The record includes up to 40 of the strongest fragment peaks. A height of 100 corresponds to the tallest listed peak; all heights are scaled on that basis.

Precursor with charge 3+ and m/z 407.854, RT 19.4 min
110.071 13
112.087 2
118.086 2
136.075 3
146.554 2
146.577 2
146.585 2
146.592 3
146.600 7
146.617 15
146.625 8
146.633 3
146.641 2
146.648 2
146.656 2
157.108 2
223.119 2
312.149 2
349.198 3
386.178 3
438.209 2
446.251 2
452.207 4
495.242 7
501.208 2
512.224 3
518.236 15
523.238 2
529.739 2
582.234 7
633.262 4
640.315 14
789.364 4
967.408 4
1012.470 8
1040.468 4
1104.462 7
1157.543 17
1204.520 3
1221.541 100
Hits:
1. RM(+15.99)YDDRNHV (prob. 0.90)
Mods: oxidation on M2
Formula: C49H76N18O17S
Calculated mass: 1220.5357 Da
Source protein: Cyclin-D-binding Myb-like transcription factor 1 (DMTF1, Q9Y222)
Location: 216-224
Order not shown by the fragments: R1-D4, D5-N7
Interpreted peaks: imm H at 110.071 | imm R-NH3 at 112.087 | y(1) at 118.086 | imm Y at 136.075 | y(5)-NH3++ at 312.149 | b(4)-CH4SO at 518.236 | b(4) at 582.234 | b(5)-CH4SO at 633.262 | y(5) at 640.315 | b(6)-CH4SO at 789.364 | b(7) at 967.408 | b(8)-CH4SO at 1040.468 | b(8) at 1104.462 | p at 1221.541

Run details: organism=Homo sapiens. Experimental condition: run type: fraction series; strain: SK-N-MC expressing HLA-A*02:01; material: cells; health: Ewing sarcoma; treatment: untreated; extract: HLA class I peptides (bb7.2 immunoprecipitation); fraction: 10. Protease: none. Instrument of acquisition: Orbitrap Fusion.